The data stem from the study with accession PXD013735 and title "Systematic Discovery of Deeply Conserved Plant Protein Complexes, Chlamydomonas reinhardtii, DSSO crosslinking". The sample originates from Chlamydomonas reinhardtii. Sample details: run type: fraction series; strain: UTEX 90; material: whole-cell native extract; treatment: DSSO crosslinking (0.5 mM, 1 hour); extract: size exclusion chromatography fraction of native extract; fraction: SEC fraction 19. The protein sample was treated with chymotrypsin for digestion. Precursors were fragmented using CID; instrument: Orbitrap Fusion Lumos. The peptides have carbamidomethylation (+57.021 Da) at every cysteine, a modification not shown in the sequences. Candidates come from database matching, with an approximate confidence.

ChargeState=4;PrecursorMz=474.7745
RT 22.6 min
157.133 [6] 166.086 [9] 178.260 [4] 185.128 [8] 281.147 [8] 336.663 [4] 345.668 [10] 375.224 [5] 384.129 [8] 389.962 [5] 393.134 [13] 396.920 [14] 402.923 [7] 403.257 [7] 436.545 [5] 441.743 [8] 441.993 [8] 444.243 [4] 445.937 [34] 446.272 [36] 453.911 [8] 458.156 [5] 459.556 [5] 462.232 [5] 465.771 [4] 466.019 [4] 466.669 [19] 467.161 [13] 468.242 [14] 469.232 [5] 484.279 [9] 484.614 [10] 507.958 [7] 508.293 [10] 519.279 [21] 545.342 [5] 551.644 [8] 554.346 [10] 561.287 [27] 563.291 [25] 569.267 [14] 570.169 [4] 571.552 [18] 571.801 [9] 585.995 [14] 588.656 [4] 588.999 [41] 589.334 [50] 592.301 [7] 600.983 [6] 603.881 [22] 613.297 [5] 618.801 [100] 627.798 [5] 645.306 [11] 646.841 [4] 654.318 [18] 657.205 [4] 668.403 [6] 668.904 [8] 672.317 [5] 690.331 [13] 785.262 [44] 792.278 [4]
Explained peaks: y3 +DKL = 375.224, y5 +DA = 561.287, y5++ = 281.147, y6 +E = 690.331, y6++ = 345.668, b11++ = 554.346, b12++ +V = 603.881, b12+++ = 402.923, b13++ +E = 668.403, b13+++ = 445.937, b14+++ +D = 484.279, b15+++ +A = 507.958, b17+++ +DK = 588.999, y6-H2O = 672.317, y6-H2O++ = 336.663, b11-H2O++ = 545.342, b12+++ iso1 = 403.257, b13+++ iso1 = 446.272, b14+++ iso1 = 484.614, b15+++ iso1 = 508.293, b17+++ iso1 = 589.334, b13++ iso1 = 668.904
Shortlist: {"VKKKTGPPAVTVEDADKL": 0.90}
Modified residues: none
Formula: C84H146N22O27
Matched intensity: 40%
Organism: Chlamydomonas reinhardtii
Observed mass: 1895.069 Da